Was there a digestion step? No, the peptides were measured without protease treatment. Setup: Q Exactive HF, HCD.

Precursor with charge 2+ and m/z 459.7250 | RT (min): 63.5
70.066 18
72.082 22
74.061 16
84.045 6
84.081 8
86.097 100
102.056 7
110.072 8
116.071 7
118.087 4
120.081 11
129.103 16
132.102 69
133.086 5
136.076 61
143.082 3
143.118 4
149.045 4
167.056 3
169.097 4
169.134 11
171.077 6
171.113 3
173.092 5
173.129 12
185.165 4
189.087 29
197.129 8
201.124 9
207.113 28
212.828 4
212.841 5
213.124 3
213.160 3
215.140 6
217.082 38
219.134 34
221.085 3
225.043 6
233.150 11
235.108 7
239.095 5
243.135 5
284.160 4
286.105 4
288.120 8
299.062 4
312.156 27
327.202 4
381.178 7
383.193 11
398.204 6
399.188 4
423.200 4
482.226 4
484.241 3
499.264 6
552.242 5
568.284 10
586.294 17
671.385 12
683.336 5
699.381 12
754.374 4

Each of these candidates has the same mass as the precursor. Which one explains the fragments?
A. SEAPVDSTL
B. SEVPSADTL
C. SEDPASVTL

SEAPVDSTL, listed as A. Ion matches (b and y): 5 for A, 3 for B and 3 for C.

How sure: 95%
What each peak is: 132.102: y(1), 233.150: y(2), 217.082: b(2), 288.120: b(3), 484.241: b(5), 215.140: y(2)-H2O, 189.087: a(2), 312.156: PVD internal, 383.193: APVD internal, 399.188: PVDS internal, 70.066: Imm-P, 72.082: Imm-V, 74.061: Imm-T, 84.045: Imm-E-H2O, 86.097: Imm-L/I, 102.056: Imm-E